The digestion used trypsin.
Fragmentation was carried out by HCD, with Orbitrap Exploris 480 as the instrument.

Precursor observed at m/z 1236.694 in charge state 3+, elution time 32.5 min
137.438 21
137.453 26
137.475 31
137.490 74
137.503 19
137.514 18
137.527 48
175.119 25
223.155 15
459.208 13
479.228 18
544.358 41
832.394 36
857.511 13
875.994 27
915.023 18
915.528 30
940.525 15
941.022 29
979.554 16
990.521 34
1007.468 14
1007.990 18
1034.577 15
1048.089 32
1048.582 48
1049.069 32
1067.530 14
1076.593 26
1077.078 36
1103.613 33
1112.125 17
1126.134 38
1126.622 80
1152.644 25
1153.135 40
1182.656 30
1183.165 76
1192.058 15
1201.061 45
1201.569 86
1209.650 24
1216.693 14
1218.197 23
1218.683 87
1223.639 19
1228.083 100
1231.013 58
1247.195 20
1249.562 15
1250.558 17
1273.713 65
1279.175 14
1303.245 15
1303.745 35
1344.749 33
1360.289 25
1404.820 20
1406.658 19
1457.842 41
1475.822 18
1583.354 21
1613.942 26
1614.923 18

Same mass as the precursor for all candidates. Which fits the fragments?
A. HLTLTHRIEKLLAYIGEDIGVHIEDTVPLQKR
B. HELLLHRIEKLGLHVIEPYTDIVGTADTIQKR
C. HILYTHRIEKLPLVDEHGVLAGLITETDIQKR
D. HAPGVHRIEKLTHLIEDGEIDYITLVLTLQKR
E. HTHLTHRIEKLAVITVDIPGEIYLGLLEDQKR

HILYTHRIEKLPLVDEHGVLAGLITETDIQKR, candidate C. Matched b and y ions by option: 2 for A, 3 for B, 24 for C, 3 for D and 2 for E.

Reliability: 99%
Peaks accounted for: 175.119 y1 | 544.358 y4 | 990.521 y8 | 1103.613 y9 | 1216.693 y10 | 1273.713 y11 | 1344.749 y12 | 1457.842 y13 | 1613.942 y15 | 875.994 y16++ | 940.525 y17++ | 1152.644 y21++ | 1034.577 b8 | 1404.820 b11 | 1614.923 b13 | 857.511 b14++ | 915.023 b15++ | 979.554 b16++ | 1048.089 b17++ | 1076.593 b18++ | 1126.134 b19++ | 1182.656 b20++ | 1218.197 b21++ | 1303.245 b23++ | 1209.650 b21-NH3++ | 223.155 a2 | 1231.013 prec-NH3+++ | 459.208 int. ETDI | 915.528 b15++ M+1 | 941.022 y17++ M+1 | 1048.582 b17++ M+1 | 1183.165 b20++ M+1 | 1303.745 b23++ M+1